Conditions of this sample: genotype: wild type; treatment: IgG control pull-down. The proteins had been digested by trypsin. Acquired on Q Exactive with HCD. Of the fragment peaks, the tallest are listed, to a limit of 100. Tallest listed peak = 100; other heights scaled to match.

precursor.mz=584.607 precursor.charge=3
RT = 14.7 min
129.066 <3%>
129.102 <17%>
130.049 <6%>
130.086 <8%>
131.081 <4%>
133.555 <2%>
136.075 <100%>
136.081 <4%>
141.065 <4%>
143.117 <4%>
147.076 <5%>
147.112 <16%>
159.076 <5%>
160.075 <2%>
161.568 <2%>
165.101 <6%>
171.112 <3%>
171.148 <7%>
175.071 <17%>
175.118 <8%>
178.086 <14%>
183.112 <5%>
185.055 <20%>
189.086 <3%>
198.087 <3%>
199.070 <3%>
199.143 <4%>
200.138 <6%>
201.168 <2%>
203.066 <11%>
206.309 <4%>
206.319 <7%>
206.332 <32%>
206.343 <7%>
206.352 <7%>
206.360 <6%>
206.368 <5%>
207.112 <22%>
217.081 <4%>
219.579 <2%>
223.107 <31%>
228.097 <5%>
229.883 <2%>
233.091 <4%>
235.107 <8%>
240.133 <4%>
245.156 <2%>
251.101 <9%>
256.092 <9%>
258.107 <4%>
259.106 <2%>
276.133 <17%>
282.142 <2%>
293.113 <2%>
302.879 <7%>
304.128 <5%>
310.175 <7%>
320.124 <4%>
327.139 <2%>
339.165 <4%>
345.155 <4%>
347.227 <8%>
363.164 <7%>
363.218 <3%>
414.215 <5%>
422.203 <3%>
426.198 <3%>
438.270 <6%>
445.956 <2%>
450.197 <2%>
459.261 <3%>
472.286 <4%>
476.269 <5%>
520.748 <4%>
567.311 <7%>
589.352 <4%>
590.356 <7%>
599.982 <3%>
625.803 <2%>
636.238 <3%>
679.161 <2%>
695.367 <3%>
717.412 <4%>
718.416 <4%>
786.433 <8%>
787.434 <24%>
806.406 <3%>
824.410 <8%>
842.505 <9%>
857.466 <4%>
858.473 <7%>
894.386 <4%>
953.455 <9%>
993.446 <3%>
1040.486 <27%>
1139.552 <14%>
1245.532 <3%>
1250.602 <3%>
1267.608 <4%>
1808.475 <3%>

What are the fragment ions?
147.112 = y1 +K; 310.175 = y2 +Y; 438.270 = y3 +K; 567.311 = y4 +E; 695.367 = y5 +Q; 824.410 = y6 +E; 953.455 = y7 +E; 1040.486 = y8 +S; 520.748 = y8^2; 1139.552 = y9 +V; 1267.608 = y10 +Q; 251.101 = b2 +YS; 129.102 = y1-18; 130.086 = y1-17; 147.076 = y2-17^2; 806.406 = y6-18; 233.091 = b2-18; 320.124 = b3-18; 223.107 = a2; 345.155 = internal-SFQ-18; 363.164 = internal-SFQ; 450.197 = internal-SSFQ; 136.075 = Y immonium

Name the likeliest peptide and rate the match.
- YSSFQVSEEQEKYK - 0.99